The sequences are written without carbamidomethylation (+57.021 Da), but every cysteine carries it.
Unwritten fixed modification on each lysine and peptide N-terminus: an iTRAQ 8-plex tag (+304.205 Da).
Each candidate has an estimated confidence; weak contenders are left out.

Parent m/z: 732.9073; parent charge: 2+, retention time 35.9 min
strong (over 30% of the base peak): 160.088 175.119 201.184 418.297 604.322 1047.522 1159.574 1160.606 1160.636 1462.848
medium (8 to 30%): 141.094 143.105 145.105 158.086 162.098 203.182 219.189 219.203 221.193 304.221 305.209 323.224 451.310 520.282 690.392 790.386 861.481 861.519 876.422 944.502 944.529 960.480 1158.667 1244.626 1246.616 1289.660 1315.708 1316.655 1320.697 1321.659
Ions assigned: 175.119 [y1 +R], 604.322 [y5], 790.386 [y7 +AD], 1047.522 [y10 +SGL], 418.297 [b1 +L]
First choice: LSGLADQMVAR (confidence 0.99)
Molecular formula: C55[13C]7H109N18[15N]O19S
Share of listed intensity explained: 23%
From protein: CD2 antigen cytoplasmic tail-binding protein 2 (Cd2bp2, Q9CWK3)
Protein positions: 203-213
Precursor neutral mass: 1463.800 Da
Residues the ladder does not order: S2-L4, A5-D6, Q7-A10

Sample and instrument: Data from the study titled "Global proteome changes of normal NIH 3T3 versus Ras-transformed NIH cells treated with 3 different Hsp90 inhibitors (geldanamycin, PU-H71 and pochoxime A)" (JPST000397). This sample is of Mus musculus origin. The peptides result from digestion with trypsin. The instrument in this experiment was TripleTOF 5600.